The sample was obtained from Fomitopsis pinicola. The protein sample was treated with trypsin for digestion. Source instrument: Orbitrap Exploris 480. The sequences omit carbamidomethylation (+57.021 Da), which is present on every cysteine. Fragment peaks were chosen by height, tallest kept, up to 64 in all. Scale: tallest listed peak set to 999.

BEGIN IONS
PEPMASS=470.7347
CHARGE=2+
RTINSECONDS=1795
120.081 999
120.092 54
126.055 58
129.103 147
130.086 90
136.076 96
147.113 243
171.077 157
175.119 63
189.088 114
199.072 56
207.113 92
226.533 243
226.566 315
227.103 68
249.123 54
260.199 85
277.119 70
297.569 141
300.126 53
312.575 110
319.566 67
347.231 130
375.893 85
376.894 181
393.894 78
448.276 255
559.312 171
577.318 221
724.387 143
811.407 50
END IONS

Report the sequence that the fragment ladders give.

Charge 2+ and m/z 470.7347 put the neutral mass of the precursor at 939.455 Da.

We read the y series from the C-terminus, starting from water plus a proton (19.018):
y1 147.113: +128.095 = K
y2 260.199: +113.086 = L/I
y3 347.231: +87.032 = S
y4 448.276: +101.045 = T
y5 577.318: +129.042 = E
y6 724.387: +147.069 = F
The last y ion falls 216.08 short of MH+, which corresponds to a mass that would fit D + T, or E + S

That gives {216.08}FETSLK; these steps do not settle the rest. Leu and Ile weigh the same, so both are written L.

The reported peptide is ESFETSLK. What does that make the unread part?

ES weighs 216.075, for the gap of 216.08.
Peptide mass: 939.455 Da (calculated).

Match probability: 0.99
What each peak is:
ion	m/z
y1+	147.113
y2+	260.199
y3+	347.231
y4+	448.276
y5+	577.318
y6+	724.387
y1-H2O+	129.103
y1-NH3+	130.086
y5-H2O+	559.312
b2-H2O+	199.072
a2+	189.088
int(FE-CO)	249.123
int(FE)	277.119
immonium F	120.081